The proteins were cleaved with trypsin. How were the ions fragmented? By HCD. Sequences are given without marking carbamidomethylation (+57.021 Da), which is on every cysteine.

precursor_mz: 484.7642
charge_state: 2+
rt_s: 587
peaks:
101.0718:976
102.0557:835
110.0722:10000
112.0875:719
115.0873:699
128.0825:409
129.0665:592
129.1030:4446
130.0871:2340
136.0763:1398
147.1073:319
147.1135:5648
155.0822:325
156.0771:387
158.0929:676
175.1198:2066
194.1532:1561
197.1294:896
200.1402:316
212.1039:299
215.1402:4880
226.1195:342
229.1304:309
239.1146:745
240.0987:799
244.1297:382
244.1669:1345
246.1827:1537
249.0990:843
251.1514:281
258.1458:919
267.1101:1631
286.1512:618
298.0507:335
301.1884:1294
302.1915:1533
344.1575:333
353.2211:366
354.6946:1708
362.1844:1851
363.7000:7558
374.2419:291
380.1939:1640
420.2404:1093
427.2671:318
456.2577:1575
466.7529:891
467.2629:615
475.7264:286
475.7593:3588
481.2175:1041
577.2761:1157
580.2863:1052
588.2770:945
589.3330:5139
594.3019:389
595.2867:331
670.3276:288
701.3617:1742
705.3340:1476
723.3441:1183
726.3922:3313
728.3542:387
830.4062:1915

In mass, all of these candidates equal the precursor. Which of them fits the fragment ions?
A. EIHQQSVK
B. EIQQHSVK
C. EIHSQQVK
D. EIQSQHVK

C
How many b and y ions does each candidate match? 8 for A, 6 for B, 10 for C and 6 for D.

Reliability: firm
Assigned peaks:
ion	m/z
Q immonium	101.0718
a1	102.0557
H immonium	110.0722
y1-H2O	129.1030
y1-NH3	130.0871
y1	147.1135
a2	215.1402
y2	246.1827
int(IH)	251.1514
int(SQQ)	344.1575
y6-H2O²⁺	354.6946
b3-H2O	362.1844
y6²⁺	363.7000
y3	374.2419
b3	380.1939
y7²⁺	420.2404
p-H2O²⁺	475.7593
int(HSQQ)	481.2175
b5-H2O	577.2761
y5	589.3330
b5	595.2867
b6-H2O	705.3340
b6	723.3441
y6	726.3922